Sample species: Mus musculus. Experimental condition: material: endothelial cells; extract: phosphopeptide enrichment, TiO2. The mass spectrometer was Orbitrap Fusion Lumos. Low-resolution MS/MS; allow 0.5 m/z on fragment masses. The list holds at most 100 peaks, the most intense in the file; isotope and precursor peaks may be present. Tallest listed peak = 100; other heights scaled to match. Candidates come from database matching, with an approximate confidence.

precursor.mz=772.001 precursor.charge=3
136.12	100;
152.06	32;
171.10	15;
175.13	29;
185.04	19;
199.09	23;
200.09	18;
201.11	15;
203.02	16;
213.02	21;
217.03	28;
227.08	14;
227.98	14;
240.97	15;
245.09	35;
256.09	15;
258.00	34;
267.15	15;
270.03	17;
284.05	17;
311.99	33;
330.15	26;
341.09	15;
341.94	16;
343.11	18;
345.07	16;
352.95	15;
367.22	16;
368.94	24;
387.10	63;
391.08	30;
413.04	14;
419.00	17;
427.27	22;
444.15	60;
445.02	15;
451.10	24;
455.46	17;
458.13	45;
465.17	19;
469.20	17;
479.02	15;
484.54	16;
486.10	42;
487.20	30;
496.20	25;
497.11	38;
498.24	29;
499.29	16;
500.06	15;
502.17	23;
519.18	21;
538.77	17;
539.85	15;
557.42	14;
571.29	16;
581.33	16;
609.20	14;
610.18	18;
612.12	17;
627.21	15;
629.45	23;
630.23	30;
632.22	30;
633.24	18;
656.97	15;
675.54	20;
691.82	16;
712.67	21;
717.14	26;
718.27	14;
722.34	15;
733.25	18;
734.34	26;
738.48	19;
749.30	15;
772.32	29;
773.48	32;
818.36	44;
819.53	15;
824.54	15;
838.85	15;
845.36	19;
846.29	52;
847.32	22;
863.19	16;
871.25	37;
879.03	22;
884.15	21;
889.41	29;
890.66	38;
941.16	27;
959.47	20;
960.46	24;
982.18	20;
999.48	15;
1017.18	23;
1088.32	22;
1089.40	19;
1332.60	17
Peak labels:
- 175.13: y1 +R
- 387.10: y3 +PD
- 444.15: y4 +G
- 630.23: y6 +SV
- 818.36: y8 +TS
- 889.41: y9 +A
- 1332.60: y13
- 612.12: b5
- 627.21: b6-98
- 445.02: y4 isotope
- 819.53: y8 isotope
Best match: EEGS[Phospho]ELEQPFAQATSSVGPDR
Conf.: 99%
Mods: phosphorylation on S4; Matched intensity: 14%; Backbone bonds with an ion: 8 of 20; Observed mass: 2312.981 Da; Residues the ladder does not order: E1-E5, L6-Q8, P9-Q12, T14-S15, S16-V17, P19-D20